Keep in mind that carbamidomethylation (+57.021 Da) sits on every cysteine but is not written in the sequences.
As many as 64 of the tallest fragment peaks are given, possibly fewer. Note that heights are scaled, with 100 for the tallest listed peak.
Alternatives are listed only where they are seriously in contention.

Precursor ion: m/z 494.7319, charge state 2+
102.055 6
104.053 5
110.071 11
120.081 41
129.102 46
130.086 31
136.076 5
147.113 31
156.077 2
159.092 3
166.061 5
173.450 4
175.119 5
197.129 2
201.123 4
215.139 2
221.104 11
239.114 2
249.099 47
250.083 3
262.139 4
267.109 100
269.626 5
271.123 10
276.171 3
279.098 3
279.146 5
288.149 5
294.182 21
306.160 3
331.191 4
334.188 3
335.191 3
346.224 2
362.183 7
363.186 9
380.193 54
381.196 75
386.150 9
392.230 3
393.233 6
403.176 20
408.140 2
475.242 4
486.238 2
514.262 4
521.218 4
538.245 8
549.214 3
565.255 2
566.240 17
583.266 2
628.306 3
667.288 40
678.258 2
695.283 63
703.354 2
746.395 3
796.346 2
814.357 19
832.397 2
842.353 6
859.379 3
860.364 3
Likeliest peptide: MRDYEFK [very high]
Modified residues: none | Molecular formula: C44H65N11O13S | Precursor mass error: +0.9 ppm | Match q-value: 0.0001
Ions assigned: imm E = 102.055; imm M = 104.053; imm F = 120.081; y1-H2O = 129.102; y1-NH3 = 130.086; imm Y = 136.076; y1 = 147.113; b2-NH3 = 271.123; y2-H2O = 276.171; b2 = 288.149; y2 = 294.182; b3-NH3 = 386.150; b3 = 403.176; DYE internal = 408.140; a4 = 538.245; b4-NH3 = 549.214; b4 = 566.240; a5 = 667.288; b5-NH3 = 678.258; b5 = 695.283; a6 = 814.357; b6 = 842.353

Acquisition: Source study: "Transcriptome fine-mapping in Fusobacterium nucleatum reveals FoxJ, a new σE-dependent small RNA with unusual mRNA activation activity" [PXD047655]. The sample originates from Fusobacterium nucleatum subsp. nucleatum ATCC 23726. The study maps transcript 5' and 3' ends in Fusobacterium nucleatum and characterises FoxJ, a sigma E-dependent small RNA. Proteomics compared cells overexpressing FoxJ from a plasmid with empty-plasmid controls, by analysis of an excised SDS gel band and by label-free total proteome analysis. Sample details: strain: ATCC 23726; material: cells; genome: NZ_CP028109.1. The digesting enzyme was trypsin. Instrument = Orbitrap Fusion; fragmentation = HCD.